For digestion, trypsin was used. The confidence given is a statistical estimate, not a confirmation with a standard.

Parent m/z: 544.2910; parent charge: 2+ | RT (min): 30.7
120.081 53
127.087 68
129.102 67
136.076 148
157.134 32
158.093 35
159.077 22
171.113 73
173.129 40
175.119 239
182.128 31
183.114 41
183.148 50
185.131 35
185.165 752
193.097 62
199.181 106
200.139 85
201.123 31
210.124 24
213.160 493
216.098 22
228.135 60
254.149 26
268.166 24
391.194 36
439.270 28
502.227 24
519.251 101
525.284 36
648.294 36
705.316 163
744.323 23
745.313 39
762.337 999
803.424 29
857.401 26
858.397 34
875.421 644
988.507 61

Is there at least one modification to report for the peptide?
No, there is none to report.

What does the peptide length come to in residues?
Length: 10 residues.

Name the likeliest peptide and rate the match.
VLIGGEQSER [almost certain]

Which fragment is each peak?
762.337 [y7], 185.165 [a2], 875.421 [y8], 213.160 [b2], 175.119 [y1], 705.316 [y6], 519.251 [y4], 171.113 [IG internal], 988.507 [y9], 228.135 [IGG internal], 745.313 [y7-NH3], 648.294 [y5], 391.194 [y3], 158.093 [y1-NH3], 858.397 [y8-NH3], 502.227 [y4-NH3], 744.323 [y7-H2O], 216.098 [QS internal]

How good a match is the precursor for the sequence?
The m/z calculates to 544.2907, so the error is +0.5 ppm.

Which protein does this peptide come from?
UDP-glucose 6-dehydrogenase (PTSG_00388, F2TWC2, Salpingoeca rosetta), residues 177 to 186.

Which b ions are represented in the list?
b2.